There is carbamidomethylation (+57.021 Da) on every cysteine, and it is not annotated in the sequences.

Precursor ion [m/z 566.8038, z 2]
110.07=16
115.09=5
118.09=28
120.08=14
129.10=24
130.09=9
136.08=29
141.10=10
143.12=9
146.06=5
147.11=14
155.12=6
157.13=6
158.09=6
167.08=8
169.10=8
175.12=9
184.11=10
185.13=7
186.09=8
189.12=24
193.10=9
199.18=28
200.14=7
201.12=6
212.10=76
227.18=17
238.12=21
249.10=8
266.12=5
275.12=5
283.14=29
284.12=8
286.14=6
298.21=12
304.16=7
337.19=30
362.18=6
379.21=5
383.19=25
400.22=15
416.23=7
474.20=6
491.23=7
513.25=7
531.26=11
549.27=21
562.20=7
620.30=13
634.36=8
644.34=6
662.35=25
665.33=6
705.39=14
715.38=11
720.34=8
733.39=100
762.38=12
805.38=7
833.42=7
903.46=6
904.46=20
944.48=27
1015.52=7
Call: KGFTDIAPNAV 0.99
Modified residues: none | Elemental formula: C51H81N13O16 | Calculated monoisotopic mass: 1131.5924 Da | Precursor mass error: +0.6 ppm | Explained intensity: 42% | Backbone bonds with an ion: 5 of 10 | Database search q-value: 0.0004 | Observed mass: 1131.593 Da
What each peak is:
733.39: b7
283.14: int(APN)
118.09: y1
944.48: b9
662.35: b6
383.19: y4-NH3
189.12: y2
549.27: b5
400.22: y4
705.39: a7
120.08: imm. F
531.26: b5-H2O
715.38: b7-H2O
634.36: a6
169.10: b2-NH3
1015.52: b10
416.23: b4-H2O
286.14: y3-NH3
644.34: b6-H2O

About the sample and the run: Species listed for the study: Spodoptera frugiperda and Trichoplusia ni. Conditions of this sample: strain: Sf21; material: cells; extract: tryptic peptides, high pH reversed-phase prefractionated; method: MaxQuant Andromeda peak list, HCD FTMS. Proteolysis: trypsin. Fragment m/z values are singly charged equivalents where a charge could be assigned, and as recorded otherwise.